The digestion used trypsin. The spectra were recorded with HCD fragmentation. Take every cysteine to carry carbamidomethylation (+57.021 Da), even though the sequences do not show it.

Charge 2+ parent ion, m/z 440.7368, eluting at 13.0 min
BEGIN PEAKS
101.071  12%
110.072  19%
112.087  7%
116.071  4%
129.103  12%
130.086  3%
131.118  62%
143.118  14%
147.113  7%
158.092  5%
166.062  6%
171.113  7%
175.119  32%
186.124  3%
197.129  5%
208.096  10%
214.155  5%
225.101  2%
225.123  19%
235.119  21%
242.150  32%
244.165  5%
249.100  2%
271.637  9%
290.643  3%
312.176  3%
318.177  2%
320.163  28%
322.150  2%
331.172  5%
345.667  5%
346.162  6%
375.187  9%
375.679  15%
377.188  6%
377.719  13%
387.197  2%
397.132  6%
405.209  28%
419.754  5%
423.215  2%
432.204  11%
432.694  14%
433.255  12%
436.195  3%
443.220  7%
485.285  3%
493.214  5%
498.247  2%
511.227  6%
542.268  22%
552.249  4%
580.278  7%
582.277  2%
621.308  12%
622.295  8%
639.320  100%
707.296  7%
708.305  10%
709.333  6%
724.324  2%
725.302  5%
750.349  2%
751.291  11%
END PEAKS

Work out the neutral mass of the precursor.
Mass (neutral) 879.459 Da, computed as (m/z − 1.00728) × 2.

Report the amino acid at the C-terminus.
Lysine [K].

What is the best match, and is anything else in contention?
* LQPHSNGK (prob. 0.99)

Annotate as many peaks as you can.
147.113 y1+; 318.177 y3+; 405.209 y4+; 542.268 y5+; 271.637 y5++; 639.320 y6+; 320.163 y6++; 242.150 b2+; 129.103 y1-H2O+; 130.086 y1-NH3+; 186.124 y2-H2O+; 387.197 y4-H2O+; 621.308 y6-H2O+; 622.295 y6-NH3+; 750.349 y7-NH3+; 375.187 y7-H2O++; 375.679 y7-NH3++; 225.123 b2-NH3+; 214.155 a2+; 235.119 int PH; 322.150 int PHS; 436.195 int PHSN; 493.214 int PHSNG; 101.071 Q immonium; 110.072 H immonium

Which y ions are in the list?
y1, y3, y4, y5 and y6.